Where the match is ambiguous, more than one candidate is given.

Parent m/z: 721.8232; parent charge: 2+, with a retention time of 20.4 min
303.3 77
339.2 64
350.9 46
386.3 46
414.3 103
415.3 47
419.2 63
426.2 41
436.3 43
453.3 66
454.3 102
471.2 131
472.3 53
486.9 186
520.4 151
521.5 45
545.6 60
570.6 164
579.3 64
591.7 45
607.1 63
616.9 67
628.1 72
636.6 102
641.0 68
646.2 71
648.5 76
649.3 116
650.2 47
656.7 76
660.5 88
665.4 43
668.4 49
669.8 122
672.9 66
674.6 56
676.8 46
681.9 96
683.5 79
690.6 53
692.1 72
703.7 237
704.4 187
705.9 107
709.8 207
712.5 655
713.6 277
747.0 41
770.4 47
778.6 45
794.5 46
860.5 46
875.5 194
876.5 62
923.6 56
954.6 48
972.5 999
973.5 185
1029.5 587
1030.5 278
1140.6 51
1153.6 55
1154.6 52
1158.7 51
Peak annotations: y3 +EDR = 419.2 | y4 +T = 520.4 | y5 +E = 649.3 | y7 +PE = 875.5 | y8 +P = 972.5 | y8^2+ = 486.9 | y9 +G = 1029.5 | y10^2+ +Q = 579.3 | b4 = 414.3 | b5 +G = 471.2 | b7 +PP = 665.4 | b8 +E = 794.5 | b9 +E = 923.6 | b11 +TE = 1153.6 | y8-H2O = 954.6 | y10-NH3 = 1140.6 | y10-H2O^2+ = 570.6 | b5-H2O = 453.3 | b5-NH3 = 454.3 | a4 = 386.3 | precursor-H2O^2+ = 712.5 | b5 13C = 472.3 | y4 13C = 521.5 | y5 13C = 650.2 | y7 13C = 876.5 | y8 13C = 973.5 | y9 13C = 1030.5
Proposed sequence: LGDQGPPEETEDR [confident]
Mods: none; Elemental formula: C58H91N17O26; Mass error: -0.2 ppm; Cleavages seen: 9 of 12; Precursor neutral mass: 1441.632 Da; Order taken from the database: L1-D3, D12-R13

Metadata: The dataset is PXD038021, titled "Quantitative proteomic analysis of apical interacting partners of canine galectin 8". The biological material was derived from Canis lupus familiaris. Protease used: trypsin. Instrument used: LTQ Orbitrap Elite. Fragmentation used: CID. Fragment m/z values are accurate only to about 0.5.